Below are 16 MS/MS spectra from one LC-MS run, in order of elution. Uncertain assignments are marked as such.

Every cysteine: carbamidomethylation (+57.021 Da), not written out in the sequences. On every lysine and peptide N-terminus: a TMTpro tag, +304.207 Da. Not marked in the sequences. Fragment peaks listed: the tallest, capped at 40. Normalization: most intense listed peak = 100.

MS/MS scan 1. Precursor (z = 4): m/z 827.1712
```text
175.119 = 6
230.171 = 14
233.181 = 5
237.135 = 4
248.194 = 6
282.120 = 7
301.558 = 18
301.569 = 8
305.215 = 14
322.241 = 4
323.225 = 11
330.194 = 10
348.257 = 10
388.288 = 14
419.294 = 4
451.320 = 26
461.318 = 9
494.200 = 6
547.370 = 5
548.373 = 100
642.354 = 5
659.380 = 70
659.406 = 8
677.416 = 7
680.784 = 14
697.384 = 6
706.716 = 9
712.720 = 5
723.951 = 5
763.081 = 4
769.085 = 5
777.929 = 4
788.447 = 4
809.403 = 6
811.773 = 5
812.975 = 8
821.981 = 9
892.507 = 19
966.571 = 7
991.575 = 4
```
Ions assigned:
- HV internal, 237.135
- cleaved tag, 305.215
- b3-H3PO4++, 330.194
- y1, 451.320
- b1, 461.318
- y2, 548.373
- b3-H3PO4, 659.380
- y3-H2O, 659.406
- y3, 677.416
- y4-NH3, 788.447
- b10-H3PO4++, 821.981
- y5, 892.507
- y6, 991.575
Possible sequences:
1. RES[Phospho]PPAGQKTPDS[Phospho]GHVSQEPK selected as M+1, 0.65
2. RES[Phospho]PPAGQKT[Phospho]PDSGHVSQEPK selected as M+1, 0.20
Same sequence; the site is what is uncertain.
Protein: Rap1 GTPase-activating protein 1 (Rap1gap, A2ALS5) | Measured neutral mass: 3304.656 Da (M+1 peak)

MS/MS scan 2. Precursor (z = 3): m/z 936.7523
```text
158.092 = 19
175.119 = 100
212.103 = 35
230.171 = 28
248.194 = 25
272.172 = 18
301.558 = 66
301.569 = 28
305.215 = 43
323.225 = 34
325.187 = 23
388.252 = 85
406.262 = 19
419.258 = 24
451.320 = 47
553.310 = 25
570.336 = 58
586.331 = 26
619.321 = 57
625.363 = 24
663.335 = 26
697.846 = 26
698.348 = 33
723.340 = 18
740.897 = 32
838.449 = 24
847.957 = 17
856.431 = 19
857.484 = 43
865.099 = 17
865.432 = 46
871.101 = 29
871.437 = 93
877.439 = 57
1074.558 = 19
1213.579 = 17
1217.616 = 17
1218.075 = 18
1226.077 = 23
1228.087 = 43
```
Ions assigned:
- y1-NH3, 158.092
- y1, 175.119
- cleaved tag, 305.215
- LPN internal, 325.187
- b1, 419.258
- y5-NH3, 553.310
- y5, 570.336
- b10-H3PO4++, 663.335
- y8, 857.484
- y12, 1217.616
Possible sequences:
1. NT[Phospho]QGGHSRNSS[Phospho]GSSESSLPNLAR selected as M+1, 0.35
2. NTQGGHSRNS[Phospho]S[Phospho]GSSESSLPNLAR selected as M+1, 0.20
3. NTQGGHS[Phospho]RNSS[Phospho]GSSESSLPNLAR selected as M+1, 0.20
Same sequence; the site is what is uncertain.
Measured neutral mass: 2807.235 Da (M+1 peak)

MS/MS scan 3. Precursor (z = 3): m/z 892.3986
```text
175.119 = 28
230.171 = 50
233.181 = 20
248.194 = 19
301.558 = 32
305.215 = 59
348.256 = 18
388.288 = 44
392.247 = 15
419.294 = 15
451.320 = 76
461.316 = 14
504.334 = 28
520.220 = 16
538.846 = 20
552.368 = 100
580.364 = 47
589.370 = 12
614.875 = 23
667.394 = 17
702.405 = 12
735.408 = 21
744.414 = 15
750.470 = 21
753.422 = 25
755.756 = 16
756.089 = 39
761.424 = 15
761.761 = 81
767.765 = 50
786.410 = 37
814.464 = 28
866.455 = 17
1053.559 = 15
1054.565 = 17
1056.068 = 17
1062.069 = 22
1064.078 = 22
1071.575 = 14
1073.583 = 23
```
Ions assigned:
- cleaved tag, 305.215
- y1, 451.320
- b1, 461.316
- b3++, 504.334
- b4-H3PO4++, 538.846
- y2, 552.368
- y3, 667.394
- y4, 814.464
Possible sequences:
1. RKNS[Phospho]T[Phospho]S[Phospho]GS[Phospho]DFDTK, 0.90
PTMs: phosphorylation on S4, phosphorylation on T5, phosphorylation on S6 and phosphorylation on S8 | Error: +2.8 ppm | Cleavages seen: 6 of 12 | Protein: Transcriptional regulator ATRX (Atrx, Q61687) | Measured neutral mass: 2674.174 Da | Order not shown by the fragments: K2-N3, S4-D9

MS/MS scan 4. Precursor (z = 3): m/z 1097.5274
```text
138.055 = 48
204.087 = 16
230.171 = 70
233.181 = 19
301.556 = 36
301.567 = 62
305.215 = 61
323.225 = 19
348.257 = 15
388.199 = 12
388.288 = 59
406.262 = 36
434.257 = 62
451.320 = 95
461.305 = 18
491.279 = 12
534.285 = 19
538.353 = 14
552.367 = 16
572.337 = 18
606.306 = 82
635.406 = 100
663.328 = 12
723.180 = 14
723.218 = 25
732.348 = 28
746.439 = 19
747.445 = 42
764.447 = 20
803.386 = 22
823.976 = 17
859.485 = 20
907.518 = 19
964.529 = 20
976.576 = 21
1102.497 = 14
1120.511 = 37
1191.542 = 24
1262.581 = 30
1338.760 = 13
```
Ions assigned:
- cleaved tag, 305.215
- a1, 406.262
- b1, 434.257
- y1, 451.320
- b2, 491.279
- y2, 538.353
- b3, 606.306
- y3, 635.406
- b4, 663.328
- b5-H3PO4, 732.348
- y4-H2O, 746.439
- y8++, 747.445
- y4, 764.447
- b6-H3PO4, 803.386
- PKAEE internal, 859.485
- y6, 964.529
- b9-H3PO4, 1120.511
- b10-H3PO4, 1191.542
- b11-H3PO4, 1262.581
Possible sequences:
1. EGDGS[Phospho]ATTDAAPATS[Phospho]PKAEEPSK selected as M+1, 0.55
2. EGDGSAT[Phospho]TDAAPATS[Phospho]PKAEEPSK selected as M+1, 0.15
3. EGDGS[Phospho]ATTDAAPAT[Phospho]SPKAEEPSK selected as M+1, 0.10
4. EGDGSATT[Phospho]DAAPATS[Phospho]PKAEEPSK selected as M+1, 0.10
Same sequence; the site is what is uncertain.
Protein: Neuromodulin (Gap43, P06837) | Measured neutral mass: 3289.560 Da (M+1 peak)

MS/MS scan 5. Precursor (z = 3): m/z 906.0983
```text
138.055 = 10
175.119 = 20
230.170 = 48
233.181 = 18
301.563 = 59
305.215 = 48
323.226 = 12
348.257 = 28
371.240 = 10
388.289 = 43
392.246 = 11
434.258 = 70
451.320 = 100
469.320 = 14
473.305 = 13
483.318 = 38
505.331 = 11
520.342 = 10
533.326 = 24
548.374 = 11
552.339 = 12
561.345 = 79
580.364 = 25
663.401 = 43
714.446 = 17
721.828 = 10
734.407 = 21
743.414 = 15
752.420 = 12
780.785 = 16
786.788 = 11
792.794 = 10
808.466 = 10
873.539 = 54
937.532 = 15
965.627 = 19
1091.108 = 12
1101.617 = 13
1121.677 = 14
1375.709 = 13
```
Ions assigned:
- cleaved tag, 305.215
- b1, 434.258
- y1, 451.320
- b3++, 483.318
- a2, 505.331
- b2, 533.326
- b5-H3PO4++, 561.345
- y2, 580.364
- y3-CH4SO, 663.401
- y5-CH4SO, 873.539
- y5, 937.532
- b3, 965.627
- b5-H3PO4, 1121.677
Possible sequences:
1. EVKSS[Phospho]PS[Phospho]ES[Phospho]PLM[Oxidation]EK, 0.70
2. EVKS[Phospho]SPS[Phospho]ES[Phospho]PLM[Oxidation]EK, 0.05
Same sequence; the site is what is uncertain.
Measured neutral mass: 2715.273 Da

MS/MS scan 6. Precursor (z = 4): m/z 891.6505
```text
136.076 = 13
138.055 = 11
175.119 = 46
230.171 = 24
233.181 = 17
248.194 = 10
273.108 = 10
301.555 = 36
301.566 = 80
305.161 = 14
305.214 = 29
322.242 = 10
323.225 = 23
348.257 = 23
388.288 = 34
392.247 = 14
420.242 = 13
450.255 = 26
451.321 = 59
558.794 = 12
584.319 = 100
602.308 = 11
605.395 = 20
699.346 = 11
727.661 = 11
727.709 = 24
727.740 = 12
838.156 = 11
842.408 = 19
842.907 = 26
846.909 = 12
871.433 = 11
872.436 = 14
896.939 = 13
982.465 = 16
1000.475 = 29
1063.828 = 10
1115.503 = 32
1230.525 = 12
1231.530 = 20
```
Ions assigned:
- immonium Y, 136.076
- y1, 175.119
- y2-NH3, 305.161
- cleaved tag, 305.214
- b6-H3PO4++, 450.255
- y4, 584.319
- y5, 699.346
- y7, 871.433
- y7 isotope, 872.436
- y8-H2O, 982.465
- y8, 1000.475
- y9, 1115.503
- y10, 1230.525
- y10 isotope, 1231.530
Possible sequences:
1. RS[Phospho]PQGSSESTSS[Phospho]DKEDDEATDYVFR selected as M+2, 0.15
2. RS[Phospho]PQGSSES[Phospho]TSSDKEDDEATDYVFR selected as M+2, 0.10
3. RS[Phospho]PQGSSESTS[Phospho]SDKEDDEATDYVFR selected as M+2, 0.10
4. RS[Phospho]PQGSSEST[Phospho]SSDKEDDEATDYVFR selected as M+2, 0.10
Same sequence; the site is what is uncertain.
Measured neutral mass: 3562.573 Da (M+2 peak)

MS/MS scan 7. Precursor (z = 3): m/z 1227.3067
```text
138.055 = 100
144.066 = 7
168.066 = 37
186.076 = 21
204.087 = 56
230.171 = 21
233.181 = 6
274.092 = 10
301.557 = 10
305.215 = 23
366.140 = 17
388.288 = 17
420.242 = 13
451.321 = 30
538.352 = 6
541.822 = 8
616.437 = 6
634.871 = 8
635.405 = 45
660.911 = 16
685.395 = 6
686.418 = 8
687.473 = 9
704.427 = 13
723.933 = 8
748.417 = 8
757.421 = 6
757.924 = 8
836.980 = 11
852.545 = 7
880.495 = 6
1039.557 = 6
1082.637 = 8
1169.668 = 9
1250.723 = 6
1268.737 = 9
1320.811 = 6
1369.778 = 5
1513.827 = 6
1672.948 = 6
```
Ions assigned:
- cleaved tag, 305.215
- b1, 420.242
- y1, 451.321
- y2, 538.352
- b4++, 541.822
- b6++, 634.871
- y3, 635.405
- y7-H3PO4++, 660.911
- b7++, 685.395
- y4-H3PO4, 704.427
- b9-H2O++, 748.417
- b9++, 757.421
- b9++ isotope, 757.924
- b2, 852.545
- b4, 1082.637
- b5, 1169.668
- b6-H2O, 1250.723
- b6, 1268.737
- y7-H3PO4, 1320.811
- b7, 1369.778
- b9, 1513.827
Possible sequences:
1. DKTESVTSGPLSPEGS[Phospho]PSKS[Phospho]PSK selected as M+1, 0.60
2. DKTESVTSGPLS[Phospho]PEGSPSKS[Phospho]PSK selected as M+1, 0.30
Same sequence; the site is what is uncertain.
Protein: Beta-adducin (Add2, Q9QYB8) | Measured neutral mass: 3678.898 Da (M+1 peak)

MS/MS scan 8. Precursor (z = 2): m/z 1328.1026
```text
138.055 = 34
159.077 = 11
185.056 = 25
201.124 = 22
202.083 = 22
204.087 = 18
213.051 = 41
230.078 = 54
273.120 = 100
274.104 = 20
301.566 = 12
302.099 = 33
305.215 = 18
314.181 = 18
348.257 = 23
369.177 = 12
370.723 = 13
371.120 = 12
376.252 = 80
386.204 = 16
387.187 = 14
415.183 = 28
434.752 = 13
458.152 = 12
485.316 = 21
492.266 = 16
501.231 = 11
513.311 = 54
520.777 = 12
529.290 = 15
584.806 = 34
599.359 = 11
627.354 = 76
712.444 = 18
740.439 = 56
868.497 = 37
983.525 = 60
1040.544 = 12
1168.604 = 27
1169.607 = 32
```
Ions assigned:
- TG internal, 159.077
- LS internal, 201.124
- y2-H3PO4, 202.083
- y3-H3PO4, 273.120
- DTG internal, 274.104
- GED internal, 302.099
- cleaved tag, 305.215
- a1, 348.257
- b1, 376.252
- y4-H3PO4, 386.204
- TGDL internal, 387.187
- DLGE internal, 415.183
- a2, 485.316
- y5-H3PO4, 501.231
- b2, 513.311
- a3, 599.359
- b3, 627.354
- a4, 712.444
- b4, 740.439
- b5, 868.497
- b6, 983.525
- b7, 1040.544
- b8, 1168.604
- b8 isotope, 1169.607
Possible sequences:
1. AHNLQDGQLSDTGDLGEDIAS[Phospho]N selected as M+1, 0.95
PTMs: phosphorylation on S21 | Cleavages seen: 8 of 21 | Protein: Kinesin-like protein KIF21A (Kif21a, Q9QXL2) | Measured neutral mass: 2654.191 Da (M+1 peak) | Order not shown by the fragments: L9-N22

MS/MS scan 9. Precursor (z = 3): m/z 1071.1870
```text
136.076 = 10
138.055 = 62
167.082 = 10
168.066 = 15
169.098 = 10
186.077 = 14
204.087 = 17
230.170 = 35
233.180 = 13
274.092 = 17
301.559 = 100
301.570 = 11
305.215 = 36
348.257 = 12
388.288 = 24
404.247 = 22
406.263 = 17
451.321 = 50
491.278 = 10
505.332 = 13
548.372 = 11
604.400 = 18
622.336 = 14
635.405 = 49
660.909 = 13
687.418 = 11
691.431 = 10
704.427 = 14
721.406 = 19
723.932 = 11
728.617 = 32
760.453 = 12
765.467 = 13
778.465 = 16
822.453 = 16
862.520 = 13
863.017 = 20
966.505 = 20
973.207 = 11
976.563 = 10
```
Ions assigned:
- cleaved tag, 305.215
- b1, 406.263
- y1, 451.321
- b3, 622.336
- y3, 635.405
- y7-H3PO4++, 660.909
- y4-H3PO4, 704.427
- b4, 721.406
- b5, 822.453
- b7, 966.505
Possible sequences:
1. TESVTSGPLS[Phospho]PEGS[Phospho]PSKS[Phospho]PSK, 0.75
Measured neutral mass: 3210.539 Da

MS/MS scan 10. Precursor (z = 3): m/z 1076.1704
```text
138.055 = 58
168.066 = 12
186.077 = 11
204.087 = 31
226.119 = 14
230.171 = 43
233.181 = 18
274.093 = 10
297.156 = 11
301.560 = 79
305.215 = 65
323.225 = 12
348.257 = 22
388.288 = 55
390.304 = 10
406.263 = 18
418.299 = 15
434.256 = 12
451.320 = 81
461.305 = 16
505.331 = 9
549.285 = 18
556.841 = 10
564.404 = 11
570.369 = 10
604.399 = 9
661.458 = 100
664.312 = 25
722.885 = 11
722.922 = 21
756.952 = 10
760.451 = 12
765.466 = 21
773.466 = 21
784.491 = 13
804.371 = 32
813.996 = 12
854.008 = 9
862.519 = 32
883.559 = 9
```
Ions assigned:
- cleaved tag, 305.215
- a1, 406.263
- b1, 434.256
- y1, 451.320
- b2, 549.285
- y2, 564.404
- y3, 661.458
- b3, 664.312
- y8++, 773.466
- b5-H3PO4, 804.371
Possible sequences:
1. EDDGT[Phospho]FGEYS[Phospho]DAEDHKPLK selected as M+1, 0.45
2. EDDGT[Phospho]FGEY[Phospho]SDAEDHKPLK selected as M+1, 0.40
Same sequence; the site is what is uncertain.
Protein: Neuronal cell adhesion molecule (Nrcam, Q810U4) | Measured neutral mass: 3225.489 Da (M+1 peak)

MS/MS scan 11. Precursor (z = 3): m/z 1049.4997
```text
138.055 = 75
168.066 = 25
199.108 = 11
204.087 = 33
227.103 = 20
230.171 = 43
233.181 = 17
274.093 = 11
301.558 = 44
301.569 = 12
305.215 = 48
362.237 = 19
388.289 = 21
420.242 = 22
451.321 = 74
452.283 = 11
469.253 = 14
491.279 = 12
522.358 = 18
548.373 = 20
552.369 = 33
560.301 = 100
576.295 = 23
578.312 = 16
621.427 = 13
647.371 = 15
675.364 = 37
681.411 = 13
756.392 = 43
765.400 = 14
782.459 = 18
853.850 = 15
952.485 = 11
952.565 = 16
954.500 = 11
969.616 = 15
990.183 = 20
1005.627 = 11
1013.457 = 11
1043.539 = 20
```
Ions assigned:
- cleaved tag, 305.215
- b1, 362.237
- y1, 451.321
- b2, 491.279
- y2, 552.369
- b3-H2O, 560.301
- b3, 578.312
- a4, 647.371
- b4, 675.364
- y3, 681.411
- y4, 782.459
- y6, 952.565
- b8-H3PO4, 1043.539
Possible sequences:
1. GESPVT[Phospho]ADVSRGS[Phospho]PECVGLTETK selected as M+2, 0.55
2. GESPVT[Phospho]ADVS[Phospho]RGSPECVGLTETK selected as M+2, 0.25
3. GES[Phospho]PVTADVSRGS[Phospho]PECVGLTETK selected as M+2, 0.05
Same sequence; the site is what is uncertain.
Protein: Stromal interaction molecule 2 (Stim2, P83093) | Measured neutral mass: 3145.477 Da (M+2 peak)

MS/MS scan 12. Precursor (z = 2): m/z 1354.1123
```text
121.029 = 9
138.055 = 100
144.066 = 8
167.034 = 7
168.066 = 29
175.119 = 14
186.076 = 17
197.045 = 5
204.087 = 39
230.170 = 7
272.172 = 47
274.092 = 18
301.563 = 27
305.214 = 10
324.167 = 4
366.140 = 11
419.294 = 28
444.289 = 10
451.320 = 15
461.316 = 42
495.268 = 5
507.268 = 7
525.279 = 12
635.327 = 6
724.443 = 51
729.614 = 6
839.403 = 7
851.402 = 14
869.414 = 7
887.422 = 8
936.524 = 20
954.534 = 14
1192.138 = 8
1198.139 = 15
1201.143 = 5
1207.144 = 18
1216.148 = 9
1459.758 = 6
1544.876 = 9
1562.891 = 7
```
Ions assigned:
- y1, 175.119
- y2, 272.172
- cleaved tag, 305.214
- b1, 461.316
- y5-H3PO4, 525.279
- b4-H3PO4, 724.443
- y8-H3PO4, 869.414
- b6-H3PO4, 936.524
Possible sequences:
1. RPPS[Phospho]PDVIVLS[Phospho]DSEQPSS[Phospho]PR, 0.50
2. RPPS[Phospho]PDVIVLSDS[Phospho]EQPSS[Phospho]PR, 0.30
Same sequence; the site is what is uncertain.
Measured neutral mass: 2706.210 Da

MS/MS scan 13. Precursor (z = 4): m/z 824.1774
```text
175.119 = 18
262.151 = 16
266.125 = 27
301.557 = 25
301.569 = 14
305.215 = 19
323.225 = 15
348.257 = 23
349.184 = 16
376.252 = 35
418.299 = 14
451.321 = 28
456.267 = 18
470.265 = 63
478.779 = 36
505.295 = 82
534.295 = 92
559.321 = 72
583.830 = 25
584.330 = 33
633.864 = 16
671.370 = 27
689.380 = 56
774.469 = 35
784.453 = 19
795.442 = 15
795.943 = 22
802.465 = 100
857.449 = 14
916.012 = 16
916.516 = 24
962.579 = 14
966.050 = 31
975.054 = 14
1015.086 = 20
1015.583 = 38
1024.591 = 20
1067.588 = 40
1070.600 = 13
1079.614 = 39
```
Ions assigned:
- y1, 175.119
- y2, 262.151
- HQ internal, 266.125
- cleaved tag, 305.215
- a1, 348.257
- y3, 349.184
- b1, 376.252
- b6++, 470.265
- b2, 505.295
- b7++, 534.295
- y5, 559.321
- b8++, 583.830
- b8++ isotope, 584.330
- b4-H2O, 671.370
- b4, 689.380
- a5, 774.469
- b5-H2O, 784.453
- b5, 802.465
- y8-H3PO4, 857.449
- b16-H3PO4++, 1015.086
- b16-H3PO4++ isotope, 1015.583
- b7, 1067.588
Possible sequences:
1. AEPSLHQVVLQPSRLS[Phospho]PLTQS[Phospho]PLSSR selected as M+2, 0.70
2. AEPSLHQVVLQPS[Phospho]RLSPLTQS[Phospho]PLSSR selected as M+2, 0.20
3. AEPSLHQVVLQPSRLS[Phospho]PLT[Phospho]QSPLSSR selected as M+2, 0.05
Same sequence; the site is what is uncertain.
Protein: Protein turtle homolog B (Igsf9b, E9PZ19) | Measured neutral mass: 3292.680 Da (M+2 peak)

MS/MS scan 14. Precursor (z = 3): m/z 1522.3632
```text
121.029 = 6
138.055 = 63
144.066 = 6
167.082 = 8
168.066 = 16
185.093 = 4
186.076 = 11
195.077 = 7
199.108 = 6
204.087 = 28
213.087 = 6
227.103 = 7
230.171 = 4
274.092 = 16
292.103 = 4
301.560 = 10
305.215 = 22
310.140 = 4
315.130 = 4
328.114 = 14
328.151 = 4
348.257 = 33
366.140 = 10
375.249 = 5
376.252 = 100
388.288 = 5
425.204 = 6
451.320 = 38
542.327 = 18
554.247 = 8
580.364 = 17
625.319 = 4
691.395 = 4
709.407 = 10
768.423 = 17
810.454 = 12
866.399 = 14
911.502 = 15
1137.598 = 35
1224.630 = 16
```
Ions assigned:
- SP-H2O internal, 167.082
- SP internal, 185.093
- PT internal, 199.108
- PD internal, 213.087
- PE internal, 227.103
- cleaved tag, 305.215
- PTE-H2O internal, 310.140
- AQD internal, 315.130
- PDD internal, 328.114
- PTE internal, 328.151
- a1, 348.257
- b1, 376.252
- EPPT internal, 425.204
- y1, 451.320
- b3-H3PO4, 542.327
- PPTEE internal, 554.247
- y2, 580.364
- y3-H2O, 691.395
- y3, 709.407
- b5-H3PO4, 768.423
- y4, 810.454
- b5, 866.399
- y5, 911.502
- y7, 1137.598
- y8, 1224.630
Possible sequences:
1. APS[Phospho]PEPPTEEVAAETNST[Phospho]PDDLEAQDALSPETTEEK selected as M+1, 0.50
2. APS[Phospho]PEPPTEEVAAETNS[Phospho]TPDDLEAQDALSPETTEEK selected as M+1, 0.20
3. APS[Phospho]PEPPTEEVAAET[Phospho]NSTPDDLEAQDALSPETTEEK selected as M+1, 0.10
Same sequence; the site is what is uncertain.
Measured neutral mass: 4564.068 Da (M+1 peak)

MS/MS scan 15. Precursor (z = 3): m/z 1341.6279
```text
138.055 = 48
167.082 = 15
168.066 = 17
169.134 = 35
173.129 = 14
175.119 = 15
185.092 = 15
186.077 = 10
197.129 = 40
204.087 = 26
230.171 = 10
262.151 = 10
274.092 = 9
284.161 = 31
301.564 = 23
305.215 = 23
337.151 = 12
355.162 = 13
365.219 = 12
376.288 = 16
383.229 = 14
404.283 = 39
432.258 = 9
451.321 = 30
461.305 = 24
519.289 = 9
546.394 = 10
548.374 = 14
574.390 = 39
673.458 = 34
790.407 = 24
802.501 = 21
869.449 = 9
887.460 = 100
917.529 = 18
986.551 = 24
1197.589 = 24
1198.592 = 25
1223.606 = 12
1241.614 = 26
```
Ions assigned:
- PS-H2O internal, 167.082
- PV-CO internal, 169.134
- y1, 175.119
- PS internal, 185.092
- PV internal, 197.129
- y2, 262.151
- SPV internal, 284.161
- cleaved tag, 305.215
- a1, 376.288
- SPVV internal, 383.229
- b1, 404.283
- y4, 432.258
- b2, 461.305
- y5, 519.289
- a3, 546.394
- b3, 574.390
- b4, 673.458
- y8, 790.407
- b5, 802.501
- y9-H2O, 869.449
- y9, 887.460
- b6, 917.529
- b7-H3PO4, 986.551
- y13-H3PO4, 1241.614
Possible sequences:
1. VGLVEDS[Phospho]PSTAGDGDDSPVVSLTVPSTS[Phospho]PPSSSGLSR selected as M+2, 0.50
2. VGLVEDS[Phospho]PSTAGDGDDSPVVSLTVPS[Phospho]TSPPSSSGLSR selected as M+2, 0.15
3. VGLVEDS[Phospho]PSTAGDGDDSPVVSLTVPST[Phospho]SPPSSSGLSR selected as M+2, 0.05
4. VGLVEDSPSTAGDGDDS[Phospho]PVVSLTVPSTS[Phospho]PPSSSGLSR selected as M+2, 0.05
Same sequence; the site is what is uncertain.
Measured neutral mass: 4021.862 Da (M+2 peak)

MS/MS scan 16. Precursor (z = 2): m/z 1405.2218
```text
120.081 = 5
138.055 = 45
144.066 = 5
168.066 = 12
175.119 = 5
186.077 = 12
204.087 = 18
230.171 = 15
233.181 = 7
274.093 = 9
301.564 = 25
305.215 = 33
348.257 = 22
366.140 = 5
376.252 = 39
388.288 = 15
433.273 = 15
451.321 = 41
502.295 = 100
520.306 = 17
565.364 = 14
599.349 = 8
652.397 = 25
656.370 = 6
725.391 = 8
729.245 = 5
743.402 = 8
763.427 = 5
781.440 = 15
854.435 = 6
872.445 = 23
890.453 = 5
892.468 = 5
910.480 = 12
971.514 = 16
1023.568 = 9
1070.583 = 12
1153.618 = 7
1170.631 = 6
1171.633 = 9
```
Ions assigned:
- immonium F, 120.081
- cleaved tag, 305.215
- a1, 348.257
- b1, 376.252
- b2, 433.273
- y1, 451.321
- b3-H3PO4, 502.295
- y2, 565.364
- b4-H3PO4, 599.349
- y3, 652.397
- b5-H3PO4, 656.370
- b6-H3PO4, 743.402
- y4-H2O, 763.427
- y4, 781.440
- b7-H3PO4, 872.445
- y5-H2O, 892.468
- y5, 910.480
- b8-H3PO4, 971.514
- y6, 1023.568
- b9-H3PO4, 1070.583
- y7-NH3, 1153.618
- y7, 1170.631
- b10-H3PO4, 1171.633
Possible sequences:
1. AGS[Phospho]PGSEVVTLQQFLEESNK selected as M+1, 0.80
2. AGSPGS[Phospho]EVVTLQQFLEESNK selected as M+1, 0.15
Same sequence; the site is what is uncertain.
Protein: Girdin (Ccdc88a, Q5SNZ0) | Measured neutral mass: 2808.429 Da (M+1 peak)

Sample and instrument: The material is from Mus musculus. The sample: material: brain. The peptides come from proteins digested with trypsin. Fragmentation was carried out by HCD, with Q Exactive HF as the instrument.